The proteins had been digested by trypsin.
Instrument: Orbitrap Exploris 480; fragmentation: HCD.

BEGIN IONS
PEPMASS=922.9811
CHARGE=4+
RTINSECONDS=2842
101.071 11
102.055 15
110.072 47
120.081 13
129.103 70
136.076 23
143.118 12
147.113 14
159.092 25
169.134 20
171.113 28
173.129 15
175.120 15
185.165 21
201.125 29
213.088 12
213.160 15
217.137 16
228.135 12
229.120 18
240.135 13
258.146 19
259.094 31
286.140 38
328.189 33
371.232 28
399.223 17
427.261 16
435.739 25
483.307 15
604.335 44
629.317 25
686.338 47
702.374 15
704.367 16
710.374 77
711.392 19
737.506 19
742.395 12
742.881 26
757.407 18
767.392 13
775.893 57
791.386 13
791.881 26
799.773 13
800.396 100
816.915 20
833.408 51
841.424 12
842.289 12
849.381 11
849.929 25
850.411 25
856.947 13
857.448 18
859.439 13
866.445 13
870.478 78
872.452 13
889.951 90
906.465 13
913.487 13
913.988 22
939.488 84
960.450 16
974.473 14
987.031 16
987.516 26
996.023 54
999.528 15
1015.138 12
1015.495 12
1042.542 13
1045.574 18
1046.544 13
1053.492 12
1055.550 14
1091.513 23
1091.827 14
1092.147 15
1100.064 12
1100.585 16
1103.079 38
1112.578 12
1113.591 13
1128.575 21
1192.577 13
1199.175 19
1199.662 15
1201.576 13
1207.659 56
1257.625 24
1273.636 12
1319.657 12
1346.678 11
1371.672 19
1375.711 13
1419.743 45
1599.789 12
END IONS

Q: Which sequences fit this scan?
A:
#1 IGDITEKIEEENIDVLVLDMPDPWNVVEHAKK (high, 99%)

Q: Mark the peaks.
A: 800.396 b14++; 889.951 y15++; 939.488 y16++; 710.374 y12++; 129.103 y1-H2O; 775.893 y13++; 1207.659 y10; 996.023 y17++; 833.408 y14++; 110.072 imm. H; 686.338 b12++; 1419.743 y12; 604.335 y10++; 1103.079 y19++; 286.140 b3; 328.189 internal IDV; 259.094 internal EE; 201.125 internal DI-CO; 171.113 b2; 371.232 a4; 987.516 y17-NH3++; 791.881 b14-NH3++; 742.881 b13++; 629.317 b6; 159.092 imm. W; 849.929 b15++; 1257.625 b11; 185.165 internal VL-CO; 1128.575 b10; 1371.672 b12; 258.146 a3; 757.407 b7; 1045.574 y18++; 229.120 internal DI; 399.223 b4; 1100.585 a10; 987.031 y17-H2O++; 213.160 internal VL; 102.055 imm. E; 999.528 b9; 483.307 y4; 147.113 y1; 906.465 b16++; 791.386 b14-H2O++; 767.392 y13-NH3++; 213.088 internal PD; 841.424 b15-NH3++; 1599.789 b14; 228.135 internal NI; 143.118 a2

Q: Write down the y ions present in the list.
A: y1, y4, y10, y12, y13, y14, y15, y16, y17, y18 and y19.

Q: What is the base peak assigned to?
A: At m/z 800.396: b14++, corresponding to the first 14 residues (IGDITEKIEEENID), charge 2+.